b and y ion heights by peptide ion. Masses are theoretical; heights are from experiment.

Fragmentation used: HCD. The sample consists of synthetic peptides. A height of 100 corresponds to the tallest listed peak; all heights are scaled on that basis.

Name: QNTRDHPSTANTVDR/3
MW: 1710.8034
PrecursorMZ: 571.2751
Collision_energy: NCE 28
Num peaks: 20
175.119 13 y1
376.675 13 b6++
389.214 2 y3
425.202 5 b7++
468.718 16 b8++
480.741 100 y9++
490.262 4 y4
519.242 6 b9++
549.270 4 y10++
554.760 5 b10++
604.305 16 y5
611.782 3 b11++
615.284 7 b5
675.342 14 y6
752.343 78 b6
769.353 10 b14++
776.390 25 y7
792.380 4 y14++
863.422 19 y8
960.474 15 y9

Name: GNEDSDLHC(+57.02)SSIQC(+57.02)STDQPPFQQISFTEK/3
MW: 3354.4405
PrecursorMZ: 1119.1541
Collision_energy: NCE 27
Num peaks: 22
147.113 6 y1
276.155 5 y2
377.203 7 y3
524.271 5 y4
611.304 19 y5
612.817 6 y10++
661.343 100 y11++
722.294 5 b13++
724.388 9 y6
802.309 5 b14++
852.446 8 y7
868.343 7 b8
953.863 4 b17++
980.505 8 y8
1028.374 4 b9
1115.406 7 b10
1224.626 29 y10
1315.522 12 b12
1316.537 10 b23++
1321.679 83 y11
1443.580 12 b13
1603.611 4 b14

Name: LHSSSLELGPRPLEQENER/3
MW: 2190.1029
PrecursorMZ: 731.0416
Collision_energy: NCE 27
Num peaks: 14
175.119 4 y1
251.150 36 b2
338.182 5 b3
662.834 3 y11++
719.376 22 y12++
840.439 3 y14++
867.457 2 b8
883.955 4 y15++
887.460 2 b16++
927.471 16 y16++
944.482 2 b17++
970.987 100 y17++
1014.485 3 y8
1039.517 2 y18++

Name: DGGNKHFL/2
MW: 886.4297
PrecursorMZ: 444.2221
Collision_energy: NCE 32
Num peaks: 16
132.102 100 y1
173.056 24 b2
230.077 6 b3
279.170 40 y2
305.141 18 b6++
329.687 5 y5++
344.120 7 b4
378.675 18 b7++
386.709 44 y7++
416.229 24 y3
472.215 11 b5
544.324 7 y4
609.274 24 b6
715.389 7 y6
756.342 5 b7
772.410 10 y7

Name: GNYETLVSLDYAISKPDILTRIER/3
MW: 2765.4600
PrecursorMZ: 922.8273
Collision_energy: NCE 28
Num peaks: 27
172.072 11 b2
175.119 6 y1
335.135 13 b3
450.785 3 y7++
464.178 7 b4
556.825 3 y9++
565.225 6 b5
620.872 2 y10++
664.388 6 y11++
678.309 8 b6
720.930 4 y12++
756.449 6 y13++
777.378 4 b7
837.981 26 y14++
864.410 2 b8
895.494 22 y15++
900.562 5 y7
952.036 19 y16++
995.552 100 y17++
1045.086 72 y18++
1092.521 1 b10
1101.628 28 y19++
1112.642 2 y9
1152.152 42 y20++
1216.673 18 y21++
1255.584 1 b11
1298.205 5 y22++

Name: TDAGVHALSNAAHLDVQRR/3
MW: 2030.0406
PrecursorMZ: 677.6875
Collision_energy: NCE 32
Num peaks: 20
175.119 19 y1
217.082 12 b2
279.677 14 y4++
288.119 4 b3
345.140 25 b4
444.209 7 b5
462.262 3 y7++
558.347 11 y4
581.268 10 b6
633.837 15 y11++
652.305 4 b7
690.379 42 y12++
725.897 86 y13++
794.427 100 y14++
843.961 6 y15++
852.421 3 b9
872.472 11 y16++
907.990 8 y17++
928.972 4 b18++
1108.538 3 b12

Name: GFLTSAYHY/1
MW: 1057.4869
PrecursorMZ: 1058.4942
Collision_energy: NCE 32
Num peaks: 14
182.081 3 y1
205.097 5 b2
318.181 9 b3
319.140 100 y2
419.229 7 b4
482.203 27 y3
506.261 4 b5
553.241 9 y4
577.298 10 b6
640.273 12 y5
740.361 8 b7
741.320 13 y6
854.404 5 y7
877.420 20 b8

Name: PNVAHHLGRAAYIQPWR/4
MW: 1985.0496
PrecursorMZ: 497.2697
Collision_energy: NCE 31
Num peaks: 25
175.119 23 y1
212.103 35 b2
229.629 14 y3++
311.171 7 b3
328.667 9 b6++
361.198 12 y2
382.208 9 b4
429.895 9 b12+++
458.251 100 y3
489.937 27 y12+++
510.276 16 b14+++
519.267 20 b5
527.289 16 b10++
535.623 16 y13+++
559.302 40 y14+++
562.807 12 b11++
586.310 24 y4
592.325 34 y15+++
609.331 28 y10++
630.340 77 y16+++
644.339 65 b12++
665.873 52 y11++
700.881 40 b13++
734.402 31 y12++
838.450 21 y14++

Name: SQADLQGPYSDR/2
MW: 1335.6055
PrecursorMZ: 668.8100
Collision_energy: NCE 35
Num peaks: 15
175.119 37 y1
216.098 100 b2
287.135 18 b3
290.146 6 y2
377.178 10 y3
402.162 23 b4
468.233 2 y8++
515.246 8 b5
540.241 5 y4
637.294 32 y5
694.315 99 y6
822.374 45 y7
935.458 34 y8
1050.485 28 y9
1121.522 49 y10

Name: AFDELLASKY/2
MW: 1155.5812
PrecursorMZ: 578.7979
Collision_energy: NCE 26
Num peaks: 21
182.081 32 y1
219.113 45 b2
310.176 19 y2
334.140 26 b3
347.710 1 y6++
397.208 31 y3
463.182 21 b4
468.245 55 y4
469.745 1 y8++
488.261 4 b9++
543.279 9 y9++
576.266 26 b5
581.329 56 y5
689.350 19 b6
694.413 27 y6
760.388 14 b7
823.456 21 y7
847.420 9 b8
938.483 100 y8
975.515 6 b9
1085.551 6 y9

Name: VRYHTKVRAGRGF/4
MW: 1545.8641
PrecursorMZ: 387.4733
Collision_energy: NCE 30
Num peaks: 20
166.086 13 y1
256.177 13 b2
278.653 14 b4++
329.177 6 b5++
331.198 13 y9+++
371.221 3 b9+++
376.884 6 y10+++
379.209 9 y3
381.722 32 y7++
419.240 7 b3
431.239 4 y11+++
436.230 3 y4
445.770 59 y8++
461.269 5 b12+++
483.272 13 y12+++
496.293 100 y9++
507.267 7 y5
556.299 22 b4
564.823 5 y10++
646.355 3 y11++

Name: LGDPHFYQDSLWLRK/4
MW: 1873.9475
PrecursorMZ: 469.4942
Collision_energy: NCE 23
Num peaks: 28
147.113 1 y1
171.113 4 b2
208.653 1 y3++
260.629 1 b5++
286.140 18 b3
301.692 3 y4++
303.214 1 y2
358.234 1 y5++
401.750 6 y6++
416.298 4 y3
452.575 1 y10+++
459.264 1 y7++
498.261 7 y11+++
523.293 1 y8++
530.612 100 y12+++
537.238 2 b9++
568.955 4 y13+++
580.754 3 b10++
587.962 61 y14+++
602.377 11 y4
604.825 4 y9++
678.359 11 y10++
715.461 2 y5
746.888 3 y11++
795.415 2 y12++
802.493 1 y6
917.520 1 y7
1160.501 1 b10